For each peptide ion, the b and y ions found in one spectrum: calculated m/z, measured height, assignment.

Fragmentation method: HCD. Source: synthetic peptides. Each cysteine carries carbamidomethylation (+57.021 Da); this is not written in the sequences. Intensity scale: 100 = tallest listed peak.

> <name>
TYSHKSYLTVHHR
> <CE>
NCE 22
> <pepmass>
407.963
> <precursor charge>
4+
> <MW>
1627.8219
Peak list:
156.593, 1 (y2²⁺)
175.119, 6 (y1)
225.122, 6 (y3²⁺)
265.118, 7 (b2)
274.656, 1 (y4²⁺)
309.156, 1 (b5²⁺)
312.178, 6 (y2)
325.180, 2 (y5²⁺)
352.672, 1 (b6²⁺)
380.881, 3 (y9³⁺)
381.722, 4 (y6²⁺)
426.567, 9 (y10³⁺)
439.891, 2 (b11³⁺)
449.237, 9 (y3)
455.578, 100 (y11³⁺)
463.254, 3 (y7²⁺)
485.577, 1 (b12³⁺)
490.745, 1 (b8²⁺)
506.770, 11 (y8²⁺)
509.932, 44 (y12³⁺)
541.269, 1 (b9²⁺)
548.305, 3 (y4)
570.817, 11 (y9²⁺)
617.304, 1 (b5)
639.347, 1 (y10²⁺)
649.353, 4 (y5)
659.333, 1 (b11²⁺)
682.863, 1 (y11²⁺)
762.437, 1 (y6)

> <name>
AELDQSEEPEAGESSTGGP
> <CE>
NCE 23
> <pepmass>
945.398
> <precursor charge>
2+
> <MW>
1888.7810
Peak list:
116.071, 14 (y1)
173.092, 12 (y2)
201.087, 4 (b2)
230.114, 9 (y3)
331.161, 6 (y4)
418.193, 5 (y5)
429.198, 4 (b4)
505.225, 8 (y6)
557.257, 9 (b5)
644.289, 8 (b6)
691.289, 15 (y8)
762.326, 12 (y9)
773.331, 13 (b7)
891.369, 4 (y10)
902.374, 48 (b8)
988.422, 100 (y11)
999.427, 3 (b9)
1117.464, 15 (y12)
1128.469, 9 (b10)
1199.506, 14 (b11)
1333.539, 7 (y14)
1385.570, 10 (b13)
1472.602, 5 (b14)
1559.634, 3 (b15)
1717.703, 4 (b17)
1774.725, 7 (b18)

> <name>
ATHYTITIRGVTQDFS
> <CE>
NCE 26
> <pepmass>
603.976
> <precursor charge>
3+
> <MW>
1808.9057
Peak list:
106.050, 10 (y1)
173.092, 1 (b2)
253.118, 12 (y2)
310.151, 6 (b3)
473.214, 6 (b4)
529.293, 4 (b9²⁺)
557.804, 2 (b10²⁺)
574.262, 4 (b5)
607.338, 20 (b11²⁺)
657.862, 13 (b12²⁺)
687.346, 4 (b6)
721.891, 8 (b13²⁺)
779.405, 100 (b14²⁺)
788.394, 2 (b7)
852.939, 7 (b15²⁺)

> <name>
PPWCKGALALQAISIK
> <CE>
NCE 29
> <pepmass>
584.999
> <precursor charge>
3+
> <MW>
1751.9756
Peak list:
147.113, 46 (y1)
195.113, 5 (b2)
260.197, 19 (y2)
330.208, 7 (y6²⁺)
335.163, 5 (b5²⁺)
347.229, 51 (y3)
363.673, 3 (b6²⁺)
381.192, 6 (b3)
386.750, 18 (y7²⁺)
399.192, 24 (b7²⁺)
455.734, 42 (b8²⁺)
460.313, 22 (y4)
491.252, 57 (b9²⁺)
531.350, 73 (y5)
541.223, 10 (b4)
547.794, 36 (b10²⁺)
606.887, 3 (y12²⁺)
611.824, 22 (b11²⁺)
647.342, 32 (b12²⁺)
659.409, 100 (y6)
669.318, 21 (b5)
686.903, 8 (y13²⁺)
703.884, 7 (b13²⁺)
726.339, 8 (b6)
772.493, 83 (y7)
779.942, 13 (y14²⁺)
797.376, 27 (b7)
803.942, 6 (b15²⁺)
828.469, 69 (y15²⁺)
843.530, 74 (y8)
910.460, 16 (b8)
956.614, 15 (y9)
981.497, 25 (b9)
1084.672, 11 (y11)
1094.582, 7 (b10)

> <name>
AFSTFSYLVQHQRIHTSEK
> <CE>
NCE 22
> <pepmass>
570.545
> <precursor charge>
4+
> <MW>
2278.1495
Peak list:
147.113, 1 (y1)
219.113, 16 (b2)
306.145, 2 (b3)
546.962, 1 (y13³⁺)
560.295, 3 (b14³⁺)
568.302, 4 (y9²⁺)
575.973, 8 (y14³⁺)
624.995, 13 (y15³⁺)
632.331, 3 (y10²⁺)
658.678, 12 (y16³⁺)
681.865, 3 (y11²⁺)
687.689, 100 (y17³⁺)
736.711, 4 (y18³⁺)
738.408, 4 (y12²⁺)
819.939, 4 (y13²⁺)
863.455, 7 (y14²⁺)
936.989, 6 (y15²⁺)

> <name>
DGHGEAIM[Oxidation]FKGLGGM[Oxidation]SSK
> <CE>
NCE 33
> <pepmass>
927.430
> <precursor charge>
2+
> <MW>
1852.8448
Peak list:
147.113, 5 (y1)
234.145, 11 (y2)
310.115, 82 (b3)
321.177, 23 (y3)
367.136, 42 (b4)
496.179, 79 (b5)
525.234, 12 (y5)
567.216, 100 (b6)
582.255, 31 (y6)
680.300, 62 (b7)
695.339, 5 (y7)
752.361, 61 (y8)
772.876, 11 (y15²⁺)
827.335, 25 (b8)
841.405, 22 (y16²⁺)
869.916, 22 (y17²⁺)
880.456, 27 (y9)
974.404, 12 (b9)
1027.524, 20 (y10)
1102.499, 14 (b10)
1174.559, 21 (y11)
1272.604, 5 (b12)
1358.681, 8 (y13)

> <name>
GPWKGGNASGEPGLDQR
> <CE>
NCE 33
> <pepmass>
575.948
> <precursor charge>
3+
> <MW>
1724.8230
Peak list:
155.081, 11 (b2)
175.119, 4 (y1)
266.148, 1 (y4²⁺)
303.178, 45 (y2)
341.161, 7 (b3)
343.185, 62 (y6²⁺)
349.174, 1 (b7²⁺)
384.693, 1 (b8²⁺)
418.204, 8 (y3)
456.720, 2 (b10²⁺)
469.256, 3 (b4)
515.252, 2 (y10²⁺)
521.241, 1 (b11²⁺)
526.277, 1 (b5)
531.289, 6 (y4)
572.273, 3 (y11²⁺)
583.299, 2 (b6)
588.310, 32 (y5)
685.363, 100 (y6)
697.342, 5 (b7)
768.379, 9 (b8)
814.405, 3 (y7)
855.411, 4 (b9)
871.427, 11 (y8)
912.432, 12 (b10)
958.459, 3 (y9)
1041.475, 13 (b11)

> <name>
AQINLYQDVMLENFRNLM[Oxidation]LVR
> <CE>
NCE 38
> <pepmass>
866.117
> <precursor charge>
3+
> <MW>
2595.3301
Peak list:
175.119, 31 (y1)
200.103, 100 (b2)
274.187, 3 (y2)
313.187, 8 (b3)
387.271, 4 (y3)
427.230, 6 (b4)
459.271, 3 (y7²⁺)
540.314, 5 (b5)
589.827, 3 (y9²⁺)
761.434, 2 (y6)
776.410, 3 (y12²⁺)
825.945, 10 (y13²⁺)
883.458, 5 (y14²⁺)
947.487, 7 (y15²⁺)
1029.019, 9 (y16²⁺)
1085.561, 3 (y17²⁺)
1142.583, 5 (y18²⁺)
1199.125, 2 (y19²⁺)

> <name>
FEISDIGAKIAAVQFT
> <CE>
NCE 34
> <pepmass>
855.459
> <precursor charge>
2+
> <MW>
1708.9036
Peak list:
120.066, 14 (y1)
267.134, 28 (y2)
277.118, 100 (b2)
390.202, 15 (b3)
395.193, 6 (y3)
477.234, 4 (b4)
494.261, 1 (y4)
537.795, 1 (b10²⁺)
573.314, 1 (b11²⁺)
592.261, 19 (b5)
608.832, 1 (b12²⁺)
658.366, 1 (b13²⁺)
705.345, 6 (b6)
762.367, 3 (b7)
833.404, 6 (b8)
877.514, 2 (y8)
948.551, 1 (y9)
961.499, 3 (b9)
1005.573, 5 (y10)
1074.583, 7 (b10)
1118.657, 2 (y11)
1145.620, 6 (b11)
1216.657, 8 (b12)
1233.684, 2 (y12)
1315.726, 5 (b13)
1320.716, 3 (y13)
1433.800, 1 (y14)
1443.784, 3 (b14)